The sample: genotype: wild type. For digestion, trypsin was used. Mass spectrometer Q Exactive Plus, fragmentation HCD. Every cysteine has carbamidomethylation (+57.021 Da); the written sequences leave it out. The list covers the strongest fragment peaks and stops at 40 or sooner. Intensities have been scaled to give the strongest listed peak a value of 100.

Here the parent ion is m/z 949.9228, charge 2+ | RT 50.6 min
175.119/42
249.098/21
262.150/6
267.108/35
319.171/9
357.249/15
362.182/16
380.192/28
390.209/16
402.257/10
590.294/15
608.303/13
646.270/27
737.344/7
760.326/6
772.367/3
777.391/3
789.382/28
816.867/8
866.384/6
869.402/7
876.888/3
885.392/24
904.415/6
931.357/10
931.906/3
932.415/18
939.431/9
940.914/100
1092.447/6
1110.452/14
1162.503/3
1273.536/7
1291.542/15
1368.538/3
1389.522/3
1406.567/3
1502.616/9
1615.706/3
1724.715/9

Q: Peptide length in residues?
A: 15 amino acid residues.

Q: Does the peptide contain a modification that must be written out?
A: No modification to report.

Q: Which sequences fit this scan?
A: EHLLDEEEDEEEARR [firm]

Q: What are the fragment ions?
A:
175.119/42 y1
249.098/21 b2-H2O
262.150/6 unassigned
267.108/35 b2
319.171/9 unassigned
357.249/15 unassigned
362.182/16 b3-H2O
380.192/28 b3
390.209/16 unassigned
402.257/10 y3
590.294/15 b5-H2O
608.303/13 b5
646.270/27 y10(2+)
737.344/7 b6
760.326/6 y12(2+)
772.367/3 y6-NH3
777.391/3 unassigned
789.382/28 y6
816.867/8 y13(2+)
866.384/6 b7
869.402/7 unassigned
876.888/3 y14-NH3(2+)
885.392/24 y14(2+)
904.415/6 y7
931.357/10 unassigned
931.906/3 unassigned
932.415/18 unassigned
939.431/9 unassigned
940.914/100 prec-H2O(2+)
1092.447/6 b9-H2O
1110.452/14 b9
1162.503/3 y9
1273.536/7 y10-H2O
1291.542/15 y10
1368.538/3 b11
1389.522/3 y11-NH3
1406.567/3 y11
1502.616/9 y12-NH3
1615.706/3 y13-NH3
1724.715/9 b14